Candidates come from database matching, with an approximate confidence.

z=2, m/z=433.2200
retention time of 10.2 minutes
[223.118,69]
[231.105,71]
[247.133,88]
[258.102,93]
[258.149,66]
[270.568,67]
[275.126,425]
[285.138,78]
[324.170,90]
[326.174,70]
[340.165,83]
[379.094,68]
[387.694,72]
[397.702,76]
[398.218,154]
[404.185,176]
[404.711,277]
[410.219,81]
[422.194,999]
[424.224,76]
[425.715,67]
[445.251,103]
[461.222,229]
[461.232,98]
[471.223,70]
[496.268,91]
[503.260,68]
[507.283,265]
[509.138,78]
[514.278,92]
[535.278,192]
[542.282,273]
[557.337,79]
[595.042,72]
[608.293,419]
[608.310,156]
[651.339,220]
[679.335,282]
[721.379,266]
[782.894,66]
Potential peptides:
- GSLFHHPA (99%)
Mods: none
Mass error: +1.4 ppm
Cleavages seen: 6 of 7
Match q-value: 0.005
Species: Mus musculus
Ion assignments:
mz,ion
258.149,b3
324.170,y3
340.165,b6^2
398.218,int(LFH)
404.711,y7^2
422.194,int(FHH)
461.222,y4
514.278,a5
535.278,int(LFHH)
542.282,b5
608.293,y5
651.339,a6
679.335,b6
721.379,y6

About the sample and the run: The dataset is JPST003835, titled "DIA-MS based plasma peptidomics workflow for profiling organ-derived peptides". The sample comes from Mus musculus. The sample: material: liver; extract: endogenous peptide extract. The analysis was done without digesting the sample with a protease. Measured on timsTOF HT.